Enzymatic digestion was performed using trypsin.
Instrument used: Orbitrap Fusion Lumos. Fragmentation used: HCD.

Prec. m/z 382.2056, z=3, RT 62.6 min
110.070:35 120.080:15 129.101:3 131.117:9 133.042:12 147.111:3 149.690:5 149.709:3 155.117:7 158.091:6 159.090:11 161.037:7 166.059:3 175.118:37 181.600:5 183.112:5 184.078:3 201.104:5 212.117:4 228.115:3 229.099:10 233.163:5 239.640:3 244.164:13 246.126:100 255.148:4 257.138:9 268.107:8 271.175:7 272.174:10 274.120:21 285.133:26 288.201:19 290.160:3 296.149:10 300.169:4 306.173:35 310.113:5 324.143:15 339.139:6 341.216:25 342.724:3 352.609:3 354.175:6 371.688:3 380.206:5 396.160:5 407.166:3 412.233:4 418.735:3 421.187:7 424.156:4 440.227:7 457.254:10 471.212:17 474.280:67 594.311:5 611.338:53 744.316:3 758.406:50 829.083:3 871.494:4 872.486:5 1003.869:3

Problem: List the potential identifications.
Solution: LC[Carbamidomethyl]LFHWLR, 99%

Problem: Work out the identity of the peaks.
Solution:
y(1): 175.118
y(2): 288.201
y(3): 474.280
y(4): 611.338
y(4)^2: 306.173
y(5): 758.406
y(6): 871.494
b(2): 274.120
y(1)-NH3: 158.091
y(2)-NH3: 271.175
y(3)-NH3: 457.254
y(4)-NH3: 594.311
a(2): 246.126
internal FH-CO: 257.138
internal WL-CO: 272.174
internal FH: 285.133
internal HW-CO: 296.149
internal WL: 300.169
internal HW: 324.143
internal C[Carbamidomethyl]LF: 421.187
internal FHW: 471.212
immonium H: 110.070
immonium F: 120.080
immonium C(cam): 133.042
immonium W: 159.090

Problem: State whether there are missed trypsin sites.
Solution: The peptide contains none.

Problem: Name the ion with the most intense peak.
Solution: The ion a(2) accounts for m/z 246.126: the first 2 residues (LC), charge 1+, minus CO.

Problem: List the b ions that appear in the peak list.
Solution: b2.